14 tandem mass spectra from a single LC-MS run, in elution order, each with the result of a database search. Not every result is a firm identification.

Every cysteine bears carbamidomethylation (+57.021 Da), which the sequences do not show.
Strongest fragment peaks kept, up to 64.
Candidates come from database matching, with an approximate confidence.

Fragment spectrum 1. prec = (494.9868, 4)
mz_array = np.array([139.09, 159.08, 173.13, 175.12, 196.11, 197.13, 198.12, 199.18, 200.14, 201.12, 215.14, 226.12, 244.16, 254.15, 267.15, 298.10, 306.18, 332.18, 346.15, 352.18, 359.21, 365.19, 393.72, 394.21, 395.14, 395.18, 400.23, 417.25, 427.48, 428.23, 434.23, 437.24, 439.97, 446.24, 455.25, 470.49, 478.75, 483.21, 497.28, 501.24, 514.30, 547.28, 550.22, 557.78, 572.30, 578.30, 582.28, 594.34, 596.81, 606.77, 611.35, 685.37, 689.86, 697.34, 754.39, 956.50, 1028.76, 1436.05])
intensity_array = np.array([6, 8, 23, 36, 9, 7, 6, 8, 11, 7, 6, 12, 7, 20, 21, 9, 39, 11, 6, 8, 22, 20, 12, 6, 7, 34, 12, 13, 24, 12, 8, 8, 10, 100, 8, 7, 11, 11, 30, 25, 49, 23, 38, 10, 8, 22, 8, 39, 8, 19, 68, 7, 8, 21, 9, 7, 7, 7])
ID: S(ph)SSKESVVHCGKPPLER
Confidence: tentative
Other candidates: SS(ph)SKESVVHCGKPPLER (doubtful); SSS(ph)KESVVHCGKPPLER (doubtful)
Peak identities (first sequence): 175.12 y1+, 306.18 y5++, 346.15 internal CGK, 365.19 y9+++, 417.25 y3+, 437.24 internal PPLE, 470.49 prec-H3PO4++++, 478.75 y8++, 483.21 internal HCGK, 497.28 y4-NH3+, 514.30 y4+, 547.28 y9++, 596.81 y10++, 611.35 y5+, 689.86 y12++, 754.39 y13++, 956.50 y8+

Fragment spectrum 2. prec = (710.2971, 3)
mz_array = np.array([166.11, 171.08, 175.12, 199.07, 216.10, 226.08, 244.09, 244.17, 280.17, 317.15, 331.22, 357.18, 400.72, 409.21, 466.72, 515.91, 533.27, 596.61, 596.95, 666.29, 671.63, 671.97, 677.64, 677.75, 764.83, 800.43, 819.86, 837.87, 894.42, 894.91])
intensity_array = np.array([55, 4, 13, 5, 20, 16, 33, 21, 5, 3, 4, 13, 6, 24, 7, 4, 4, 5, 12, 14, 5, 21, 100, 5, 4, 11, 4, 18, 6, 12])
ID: NEIETGRDS(ph)DDEELDRR
Confidence: leaning
Other candidates: NEIET(ph)GRDSDDEELDRR (doubtful)
Peak identities (first sequence): 166.11 y2++, 175.12 y1+, 216.10 a2+, 226.08 b2-H2O+, 244.09 b2+, 280.17 y4++, 331.22 y2+, 357.18 b3+, 409.21 y6++, 466.72 y7++, 677.64 prec-H3PO4+++, 837.87 y14-H3PO4++, 894.42 y15-H3PO4++, 894.91 y15-H3PO4++ isotope

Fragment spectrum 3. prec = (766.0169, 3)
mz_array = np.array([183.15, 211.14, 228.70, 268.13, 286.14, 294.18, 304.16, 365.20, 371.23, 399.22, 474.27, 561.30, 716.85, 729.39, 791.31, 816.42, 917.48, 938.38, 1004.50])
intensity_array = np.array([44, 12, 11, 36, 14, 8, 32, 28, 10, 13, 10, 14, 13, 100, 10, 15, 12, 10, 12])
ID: TSPIPEGGTSS(ph)PTSTSPASTPTR
Confidence: tentative
Other candidates: TSPIPEGGTS(ph)SPTSTSPASTPTR (doubtful); TSPIPEGGT(ph)SSPTSTSPASTPTR (doubtful)
Peak identities (first sequence): 183.15 internal PI-CO, 211.14 internal PI, 268.13 b3-H2O+, 286.14 b3+, 365.20 y7++, 371.23 a4+, 399.22 b4+, 474.27 y4+, 561.30 y5+, 729.39 y7+, 816.42 y8+, 917.48 y9+, 1004.50 y10+

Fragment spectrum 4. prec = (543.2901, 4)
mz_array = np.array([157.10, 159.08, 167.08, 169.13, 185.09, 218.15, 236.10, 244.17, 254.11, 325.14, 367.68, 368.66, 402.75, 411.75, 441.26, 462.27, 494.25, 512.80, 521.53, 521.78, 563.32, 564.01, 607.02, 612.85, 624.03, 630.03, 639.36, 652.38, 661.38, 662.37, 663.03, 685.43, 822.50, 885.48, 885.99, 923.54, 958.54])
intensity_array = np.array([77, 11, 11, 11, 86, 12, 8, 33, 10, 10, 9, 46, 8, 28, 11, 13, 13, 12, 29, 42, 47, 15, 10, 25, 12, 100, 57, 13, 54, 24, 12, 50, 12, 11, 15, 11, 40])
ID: SPS(ph)EVRIPVTTTHTRPIAK
Confidence: tentative
Other candidates: S(ph)PSEVRIPVTTTHTRPIAK (tentative)
Peak identities (first sequence): 157.10 a2+, 167.08 b2-H2O+, 185.09 b2+, 218.15 y2+, 254.11 b3-H3PO4+, 368.66 b6++, 402.75 y7-H2O++, 411.75 y7++, 441.26 y12+++, 462.27 y8++, 512.80 y9++, 521.53 y18++++, 521.78 y18++++ isotope, 563.32 y10++, 564.01 y15+++, 607.02 y16+++, 612.85 y11++, 652.38 y12-H2O++, 661.38 y12++, 685.43 y6+, 822.50 y7+, 923.54 y8+

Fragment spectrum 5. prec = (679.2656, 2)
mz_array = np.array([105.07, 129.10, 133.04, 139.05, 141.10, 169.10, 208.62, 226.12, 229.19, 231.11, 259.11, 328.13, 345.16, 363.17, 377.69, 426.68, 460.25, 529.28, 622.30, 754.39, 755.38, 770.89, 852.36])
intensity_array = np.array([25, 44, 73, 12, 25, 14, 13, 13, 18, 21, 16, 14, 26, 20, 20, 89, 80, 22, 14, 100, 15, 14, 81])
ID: (pyro)-QFSCPQS(ph)PTSR
Confidence: fairly confident
Formula: C53H81N16O22PS
Bond coverage: 3 of 10
Peak identities: 133.04 imm(C(cam)), 226.12 internal PQ, 231.11 a2+, 259.11 b2+, 328.13 b3-H2O+, 377.69 y7-H3PO4++, 426.68 y7++, 460.25 y4+, 529.28 y5-H3PO4+, 754.39 y7-H3PO4+, 852.36 y7+

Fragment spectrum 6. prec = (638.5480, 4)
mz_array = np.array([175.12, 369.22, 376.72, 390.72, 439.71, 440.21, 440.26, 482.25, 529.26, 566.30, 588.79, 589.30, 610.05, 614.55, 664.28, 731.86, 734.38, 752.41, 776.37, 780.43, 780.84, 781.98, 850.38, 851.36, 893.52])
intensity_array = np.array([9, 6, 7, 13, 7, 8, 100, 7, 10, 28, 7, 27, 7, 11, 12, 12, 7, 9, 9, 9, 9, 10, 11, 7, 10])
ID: KDS(ph)RPTLITANTADHSVGS(ph)PPAR
Confidence: tentative
Other candidates: KDSRPT(ph)LITANTADHSVGS(ph)PPAR (doubtful)
Peak identities (first sequence): 175.12 y1+, 390.72 b7-H3PO4++, 439.71 b7++, 440.26 y4+, 566.30 b5-H3PO4+, 588.79 y12-H3PO4++, 664.28 b5+, 731.86 y15-H3PO4++, 752.41 y8-H3PO4+, 780.43 b7-H3PO4+, 780.84 y15++, 850.38 y8+, 893.52 b8-H3PO4+

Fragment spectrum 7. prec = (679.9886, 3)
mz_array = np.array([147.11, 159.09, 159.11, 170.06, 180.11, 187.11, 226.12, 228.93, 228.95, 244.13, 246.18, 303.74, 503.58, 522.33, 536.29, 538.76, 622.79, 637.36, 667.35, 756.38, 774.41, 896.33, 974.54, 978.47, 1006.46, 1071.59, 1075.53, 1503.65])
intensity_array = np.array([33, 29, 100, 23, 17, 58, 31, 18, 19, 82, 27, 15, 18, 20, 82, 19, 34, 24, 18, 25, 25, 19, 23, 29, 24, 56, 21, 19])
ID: SVDKS(ph)PSDAPSLHDYIVK
Confidence: fairly confident
Other candidates: SVDKSPS(ph)DAPSLHDYIVK (doubtful)
Formula: C86H137N22O33P
Bond coverage: 9 of 17
Peak identities (first sequence): 147.11 y1+, 159.11 a2+, 187.11 b2+, 244.13 internal DK, 246.18 y2+, 522.33 y4+, 536.29 y9++, 637.36 y5+, 774.41 y6+, 896.33 b8+, 974.54 y8+, 1071.59 y9+

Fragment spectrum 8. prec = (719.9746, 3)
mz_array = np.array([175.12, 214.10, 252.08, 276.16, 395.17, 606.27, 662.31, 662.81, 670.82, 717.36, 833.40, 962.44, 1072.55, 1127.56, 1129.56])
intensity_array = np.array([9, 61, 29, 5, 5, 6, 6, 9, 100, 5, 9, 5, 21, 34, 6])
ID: KT(ph)SRTS(ph)FDLENLNSEEK
Confidence: doubtful
Other candidates: KTS(ph)RTS(ph)FDLENLNSEEK (doubtful); KTSRT(ph)S(ph)FDLENLNSEEK (doubtful); KT(ph)S(ph)RTSFDLENLNSEEK (doubtful)
Peak identities (first sequence): 276.16 y2+, 606.27 y5+, 833.40 y7+, 962.44 y8+

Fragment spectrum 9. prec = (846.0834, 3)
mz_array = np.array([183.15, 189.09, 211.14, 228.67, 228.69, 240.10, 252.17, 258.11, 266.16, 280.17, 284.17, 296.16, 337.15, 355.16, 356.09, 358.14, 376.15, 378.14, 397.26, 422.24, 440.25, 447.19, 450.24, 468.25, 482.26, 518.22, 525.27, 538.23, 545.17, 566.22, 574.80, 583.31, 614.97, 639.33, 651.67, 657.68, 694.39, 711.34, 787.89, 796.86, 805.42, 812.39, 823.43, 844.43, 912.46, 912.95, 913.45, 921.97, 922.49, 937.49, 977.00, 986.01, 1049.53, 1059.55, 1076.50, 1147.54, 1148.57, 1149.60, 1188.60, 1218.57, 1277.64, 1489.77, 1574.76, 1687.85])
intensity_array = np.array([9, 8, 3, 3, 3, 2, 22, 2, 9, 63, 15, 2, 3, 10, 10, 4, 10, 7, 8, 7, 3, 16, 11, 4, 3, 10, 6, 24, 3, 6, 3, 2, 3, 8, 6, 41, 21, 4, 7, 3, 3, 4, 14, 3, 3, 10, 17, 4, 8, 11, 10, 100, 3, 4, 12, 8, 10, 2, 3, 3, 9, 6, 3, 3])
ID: TSS(ph)PLPPTSVTTVEHVEPAEIHK
Confidence: confident
Formula: C108H175N28O40P
Bond coverage: 11 of 22
Peak identities: 189.09 b2+, 258.11 b3-H3PO4+, 266.16 y2-H2O+, 284.17 y2+, 296.16 internal PPT, 355.16 b4-H3PO4+, 356.09 b3+, 378.14 internal S(ph)PL, 397.26 y3+, 468.25 b5-H3PO4+, 482.26 internal PPTSV, 538.23 a5+, 566.22 b5+, 583.31 internal PPTSVT, 694.39 y6+, 805.42 y7-H2O+, 823.43 y7+, 937.49 y17++, 977.00 y18-H2O++, 986.01 y18++, 1059.55 y9+, 1188.60 y10+, 1489.77 y13+

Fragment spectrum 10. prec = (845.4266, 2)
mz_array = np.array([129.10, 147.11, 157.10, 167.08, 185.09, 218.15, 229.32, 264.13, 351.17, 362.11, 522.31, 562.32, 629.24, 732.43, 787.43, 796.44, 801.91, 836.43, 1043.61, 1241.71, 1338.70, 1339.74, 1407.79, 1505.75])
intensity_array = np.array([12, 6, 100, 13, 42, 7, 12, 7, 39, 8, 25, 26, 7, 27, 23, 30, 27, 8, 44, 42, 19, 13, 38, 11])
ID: SPPS(ph)PTPTLGISSGLAK
Confidence: confident
Formula: C71H121N18O27P
Bond coverage: 8 of 16
Peak identities: 129.10 y1-H2O+, 147.11 y1+, 157.10 a2+, 167.08 b2-H2O+, 185.09 b2+, 218.15 y2+, 264.13 b3-H2O+, 351.17 b4-H3PO4+, 362.11 internal PPS(ph), 522.31 y11++, 562.32 y6+, 629.24 b6-H2O+, 732.43 y8+, 796.44 prec-H3PO4++, 801.91 y16++, 836.43 prec-H2O++, 1043.61 y11+, 1241.71 y13+, 1407.79 y15-H3PO4+, 1505.75 y15+

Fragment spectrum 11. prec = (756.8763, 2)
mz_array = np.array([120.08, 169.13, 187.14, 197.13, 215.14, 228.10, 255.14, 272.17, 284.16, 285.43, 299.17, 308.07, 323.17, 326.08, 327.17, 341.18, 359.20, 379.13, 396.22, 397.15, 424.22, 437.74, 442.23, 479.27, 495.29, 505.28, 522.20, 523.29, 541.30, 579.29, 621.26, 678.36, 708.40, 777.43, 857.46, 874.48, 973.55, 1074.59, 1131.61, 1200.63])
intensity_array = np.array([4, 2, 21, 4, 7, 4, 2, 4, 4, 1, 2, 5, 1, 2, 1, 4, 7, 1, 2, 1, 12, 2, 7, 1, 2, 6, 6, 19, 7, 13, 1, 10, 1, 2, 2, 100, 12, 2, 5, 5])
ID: TLS(ph)GTVPVVGYSPR
Confidence: confident
Formula: C64H106N17O23P
Bond coverage: 10 of 13
Peak identities: 187.14 a2+, 197.13 b2-H2O+, 215.14 b2+, 255.14 y2-NH3+, 272.17 y2+, 284.16 b3-H3PO4+, 308.07 internal S(ph)GT-H2O, 326.08 internal S(ph)GT, 341.18 b4-H3PO4+, 359.20 y3+, 437.74 y8++, 442.23 b5-H3PO4+, 522.20 b5-H2O+, 541.30 b6-H3PO4+, 579.29 y5+, 621.26 b6-H2O+, 678.36 y6+, 777.43 y7+, 857.46 y8-NH3+, 874.48 y8+, 973.55 y9+, 1074.59 y10+, 1131.61 y11+, 1200.63 y12-H3PO4+

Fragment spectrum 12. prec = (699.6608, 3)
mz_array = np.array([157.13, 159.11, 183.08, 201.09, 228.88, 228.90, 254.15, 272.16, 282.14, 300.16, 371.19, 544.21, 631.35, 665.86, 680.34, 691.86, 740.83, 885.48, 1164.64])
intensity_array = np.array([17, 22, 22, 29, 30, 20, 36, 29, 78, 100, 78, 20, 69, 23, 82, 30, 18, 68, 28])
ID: (ac)-ASVAISS(ph)PPLS(ph)PLGNNKDK
Confidence: leaning
Other candidates: (ac)-ASVAIS(ph)SPPLS(ph)PLGNNKDK (doubtful)
Peak identities (first sequence): 183.08 b2-H2O+, 201.09 b2+, 272.16 a3+, 282.14 b3-H2O+, 300.16 b3+, 371.19 b4+, 631.35 y12-H3PO4++, 680.34 y12++, 885.48 y8+, 1164.64 y11-H3PO4+

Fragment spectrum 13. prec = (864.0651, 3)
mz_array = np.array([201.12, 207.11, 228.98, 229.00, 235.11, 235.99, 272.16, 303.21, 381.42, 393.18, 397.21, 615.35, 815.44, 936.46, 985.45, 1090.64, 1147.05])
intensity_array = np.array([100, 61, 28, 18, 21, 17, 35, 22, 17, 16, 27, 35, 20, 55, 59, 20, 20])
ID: SIAYGEPDALINYSQADS(ph)PSQKR
Confidence: tentative
Other candidates: SIAYGEPDALINYS(ph)QADSPSQKR (doubtful)
Peak identities (first sequence): 201.12 b2+, 207.11 internal AY-CO, 235.11 internal AY, 272.16 b3+, 303.21 y2+, 397.21 internal PDAL, 615.35 y5+, 936.46 y17-H3PO4++, 985.45 y17++

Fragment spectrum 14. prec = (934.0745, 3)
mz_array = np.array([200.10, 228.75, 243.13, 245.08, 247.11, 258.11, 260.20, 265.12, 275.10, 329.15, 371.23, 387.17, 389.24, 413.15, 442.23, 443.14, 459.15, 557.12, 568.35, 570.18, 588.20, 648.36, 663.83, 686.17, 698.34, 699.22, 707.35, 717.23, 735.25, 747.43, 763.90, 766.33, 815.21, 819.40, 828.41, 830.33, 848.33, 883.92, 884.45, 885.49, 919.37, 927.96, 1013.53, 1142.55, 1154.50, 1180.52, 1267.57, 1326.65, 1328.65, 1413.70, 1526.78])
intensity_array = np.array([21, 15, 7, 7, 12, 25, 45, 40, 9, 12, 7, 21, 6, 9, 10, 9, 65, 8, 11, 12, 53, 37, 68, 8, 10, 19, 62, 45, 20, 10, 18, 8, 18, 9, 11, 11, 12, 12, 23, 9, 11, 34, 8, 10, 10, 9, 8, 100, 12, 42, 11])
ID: EYS(ph)DEELAQELSPSEEHVSTAEIK
Confidence: confident
Formula: C115H179N28O51P
Bond coverage: 10 of 23
Peak identities: 200.10 internal AQ, 243.13 internal EL, 245.08 internal DE, 258.11 internal QE, 260.20 y2+, 265.12 a2+, 275.10 b2-H2O+, 329.15 internal AQE, 371.23 y3-H2O+, 389.24 y3+, 442.23 internal ELAQ, 557.12 b4-H2O+, 648.36 y6+, 663.83 y12++, 686.17 b5-H2O+, 698.34 y13-H2O++, 707.35 y13++, 735.25 b6-H3PO4+, 747.43 y7+, 763.90 y14++, 815.21 b6-H2O+, 819.40 y15-H2O++, 828.41 y15++, 848.33 b7-H3PO4+, 883.92 y16-NH3++, 919.37 b8-H3PO4+, 927.96 y17++, 1013.53 y9+, 1326.65 y12+, 1413.70 y13+, 1526.78 y14+

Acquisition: Biological source: Caenorhabditis elegans. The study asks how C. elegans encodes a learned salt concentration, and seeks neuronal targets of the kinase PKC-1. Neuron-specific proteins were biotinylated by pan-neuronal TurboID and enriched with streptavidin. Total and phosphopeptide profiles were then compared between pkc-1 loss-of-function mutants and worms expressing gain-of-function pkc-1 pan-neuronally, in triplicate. Conditions of this sample: material: whole animals, neuronal proteins labelled by TurboID; genotype: pan-neuronal pkc-1(A160E) gain of function; pan-neuronal TurboID; time: young adult; extract: streptavidin-enriched proteins, phosphopeptides. Enzyme: trypsin. Instrument: Q Exactive HF; fragmentation: HCD.